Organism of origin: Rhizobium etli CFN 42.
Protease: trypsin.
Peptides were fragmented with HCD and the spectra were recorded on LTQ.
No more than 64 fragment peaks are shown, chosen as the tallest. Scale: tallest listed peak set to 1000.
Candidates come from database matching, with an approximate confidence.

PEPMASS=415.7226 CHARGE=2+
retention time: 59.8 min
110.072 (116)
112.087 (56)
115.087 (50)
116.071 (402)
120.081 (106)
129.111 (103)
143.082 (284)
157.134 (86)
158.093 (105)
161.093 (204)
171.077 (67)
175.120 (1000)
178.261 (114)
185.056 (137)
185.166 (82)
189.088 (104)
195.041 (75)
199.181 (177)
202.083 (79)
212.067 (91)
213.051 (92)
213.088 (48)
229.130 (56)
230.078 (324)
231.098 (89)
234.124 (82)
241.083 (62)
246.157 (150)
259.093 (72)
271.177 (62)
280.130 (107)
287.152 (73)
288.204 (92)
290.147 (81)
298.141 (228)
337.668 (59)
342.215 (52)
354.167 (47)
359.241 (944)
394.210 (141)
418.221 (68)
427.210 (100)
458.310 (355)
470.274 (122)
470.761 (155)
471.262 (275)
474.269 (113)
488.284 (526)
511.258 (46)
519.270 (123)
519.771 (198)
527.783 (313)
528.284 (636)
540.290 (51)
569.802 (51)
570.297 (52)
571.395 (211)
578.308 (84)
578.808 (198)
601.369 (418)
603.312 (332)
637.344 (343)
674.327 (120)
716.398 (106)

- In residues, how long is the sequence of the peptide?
  It contains 7 residues.

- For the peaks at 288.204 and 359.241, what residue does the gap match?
  Here the gap is 71.037, a match for alanine (A) with its residue mass of 71.037.

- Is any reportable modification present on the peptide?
  No.

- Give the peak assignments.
  y1 175.12
y2 288.20
y3 359.24
y4 488.28
y5 601.37
b2 230.08
y1-NH3 158.09
y2-NH3 271.18
y3-NH3 342.22
y4-H2O 470.27
y4-NH3 471.26
b2-H2O 212.07
b2-NH3 213.05
a2 202.08
imm R-NH3 112.09

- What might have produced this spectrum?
  DNLEALR (confidence 98%)